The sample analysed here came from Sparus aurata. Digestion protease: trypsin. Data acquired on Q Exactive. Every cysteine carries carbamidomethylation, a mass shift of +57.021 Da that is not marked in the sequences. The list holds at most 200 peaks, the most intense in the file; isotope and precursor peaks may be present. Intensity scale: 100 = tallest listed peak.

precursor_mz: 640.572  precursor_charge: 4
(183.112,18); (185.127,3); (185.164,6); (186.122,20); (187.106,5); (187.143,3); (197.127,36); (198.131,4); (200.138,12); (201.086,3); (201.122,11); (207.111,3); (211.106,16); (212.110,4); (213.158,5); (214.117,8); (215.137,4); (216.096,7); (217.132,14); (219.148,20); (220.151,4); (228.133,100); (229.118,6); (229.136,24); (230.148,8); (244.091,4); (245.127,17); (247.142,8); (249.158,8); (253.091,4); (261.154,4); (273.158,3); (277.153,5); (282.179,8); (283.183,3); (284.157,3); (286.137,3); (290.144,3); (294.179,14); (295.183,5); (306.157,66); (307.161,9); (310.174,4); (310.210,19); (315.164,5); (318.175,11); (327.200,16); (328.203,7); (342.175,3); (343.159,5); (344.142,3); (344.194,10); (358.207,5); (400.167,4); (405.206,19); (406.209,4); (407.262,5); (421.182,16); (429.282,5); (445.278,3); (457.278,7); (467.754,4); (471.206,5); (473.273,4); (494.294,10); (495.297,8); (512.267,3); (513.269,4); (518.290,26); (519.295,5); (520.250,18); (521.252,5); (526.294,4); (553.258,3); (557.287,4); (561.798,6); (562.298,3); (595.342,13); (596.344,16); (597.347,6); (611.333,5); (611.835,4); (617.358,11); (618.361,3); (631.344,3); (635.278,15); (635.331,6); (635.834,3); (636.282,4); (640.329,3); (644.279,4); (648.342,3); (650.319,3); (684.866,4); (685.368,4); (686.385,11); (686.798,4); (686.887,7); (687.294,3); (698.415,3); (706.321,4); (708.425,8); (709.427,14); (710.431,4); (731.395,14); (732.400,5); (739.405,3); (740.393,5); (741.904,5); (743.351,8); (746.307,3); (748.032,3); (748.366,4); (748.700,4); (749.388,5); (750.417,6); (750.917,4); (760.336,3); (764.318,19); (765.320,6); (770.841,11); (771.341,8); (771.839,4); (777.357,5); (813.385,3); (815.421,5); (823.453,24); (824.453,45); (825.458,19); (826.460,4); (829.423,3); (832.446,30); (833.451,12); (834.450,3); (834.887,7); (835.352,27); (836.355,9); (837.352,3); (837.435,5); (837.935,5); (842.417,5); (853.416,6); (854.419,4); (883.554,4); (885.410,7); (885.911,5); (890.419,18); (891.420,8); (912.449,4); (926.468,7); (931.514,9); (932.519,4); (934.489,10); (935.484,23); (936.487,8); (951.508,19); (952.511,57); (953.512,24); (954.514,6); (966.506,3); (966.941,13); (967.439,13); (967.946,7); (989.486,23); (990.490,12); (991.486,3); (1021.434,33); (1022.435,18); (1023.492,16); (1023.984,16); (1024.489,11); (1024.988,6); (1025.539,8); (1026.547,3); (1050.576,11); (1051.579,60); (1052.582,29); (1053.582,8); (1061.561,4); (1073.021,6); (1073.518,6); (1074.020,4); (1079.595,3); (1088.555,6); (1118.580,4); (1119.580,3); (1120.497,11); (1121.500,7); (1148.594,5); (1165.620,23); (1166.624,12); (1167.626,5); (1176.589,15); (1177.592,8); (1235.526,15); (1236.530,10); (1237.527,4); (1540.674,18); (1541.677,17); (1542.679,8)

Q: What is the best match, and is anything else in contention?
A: GIFPVLYTKPAHDVWAEDVDMR (confident, 99%)

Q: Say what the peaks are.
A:
* 306.16 = y2
* 307.16 = y2 isotope
* 310.21 = internal PVL
* 318.18 = b3
* 327.20 = internal TKP
* 328.20 = internal TKP isotope
* 344.14 = internal EDV
* 344.19 = internal FPV
* 421.18 = y3
* 457.28 = internal IFPV
* 473.27 = internal PVLY
* 520.25 = y4
* 521.25 = y4 isotope
* 635.28 = y5
* 636.28 = y5 isotope
* 686.80 = y11++
* 687.29 = y11++ isotope
* 706.32 = internal PAHDVW
* 746.31 = y6-H2O
* 748.03 = y19+++
* 748.37 = y19+++ isotope
* 748.70 = y19+++ 2nd isotope
* 764.32 = y6
* 765.32 = y6 isotope
* 770.84 = y13++
* 771.34 = y13++ isotope
* 771.84 = y13++ 2nd isotope
* 834.89 = y14++
* 835.35 = y7
* 836.36 = y7 isotope
* 837.35 = y7 2nd isotope
* 885.41 = y15++
* 885.91 = y15++ isotope
* 966.94 = y16++
* 967.44 = y16++ isotope
* 967.95 = y16++ 2nd isotope
* 1021.43 = y8
* 1022.44 = y8 isotope
* 1023.49 = y17++
* 1023.98 = y17++ isotope
* 1024.49 = y17++ 2nd isotope
* 1024.99 = y17++ 3rd isotope
* 1073.02 = y18++
* 1073.52 = y18++ isotope
* 1074.02 = y18++ 2nd isotope
* 1120.50 = y9
* 1121.50 = y9 isotope
* 1235.53 = y10
* 1236.53 = y10 isotope
* 1237.53 = y10 2nd isotope
* 1540.67 = y13
* 1541.68 = y13 isotope
* 1542.68 = y13 2nd isotope

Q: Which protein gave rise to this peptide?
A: Pyruvate kinase (PKM, A0A671VPU6), residues 533 to 554.

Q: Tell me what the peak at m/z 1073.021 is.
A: m/z 1073.021 is labelled y18++, which refers to the last 18 residues (VLYTKPAHDVWAEDVDMR), charge 2+.